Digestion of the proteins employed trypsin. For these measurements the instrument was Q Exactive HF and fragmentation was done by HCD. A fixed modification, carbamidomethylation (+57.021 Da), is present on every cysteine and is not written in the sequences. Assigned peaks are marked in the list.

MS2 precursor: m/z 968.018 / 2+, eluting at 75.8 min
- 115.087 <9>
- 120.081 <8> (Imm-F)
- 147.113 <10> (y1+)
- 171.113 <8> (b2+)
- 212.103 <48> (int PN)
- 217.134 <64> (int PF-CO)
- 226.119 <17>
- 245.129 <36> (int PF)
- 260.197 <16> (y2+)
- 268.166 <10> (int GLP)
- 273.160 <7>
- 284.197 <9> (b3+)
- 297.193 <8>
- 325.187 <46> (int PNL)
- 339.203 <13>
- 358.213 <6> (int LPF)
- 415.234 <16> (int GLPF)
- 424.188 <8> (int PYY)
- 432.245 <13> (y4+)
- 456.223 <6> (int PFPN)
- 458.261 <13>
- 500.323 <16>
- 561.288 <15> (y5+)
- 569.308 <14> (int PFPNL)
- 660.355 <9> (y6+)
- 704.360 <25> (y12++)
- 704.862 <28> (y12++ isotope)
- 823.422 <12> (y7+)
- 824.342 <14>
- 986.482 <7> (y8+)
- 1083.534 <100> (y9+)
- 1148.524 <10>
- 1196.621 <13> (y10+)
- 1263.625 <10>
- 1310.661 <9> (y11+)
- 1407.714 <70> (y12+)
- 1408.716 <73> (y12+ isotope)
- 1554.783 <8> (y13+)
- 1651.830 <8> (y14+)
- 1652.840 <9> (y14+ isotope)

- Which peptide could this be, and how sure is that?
  LGLPFPNLPYYVEGDLK
Reliability: secure, 99%
Could also be: none close

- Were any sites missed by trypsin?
  No missed sites.

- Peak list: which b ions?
  b2 and b3.

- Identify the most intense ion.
  The peak at m/z 1083.534 is y9+: the last 9 residues (PYYVEGDLK), charge 1+.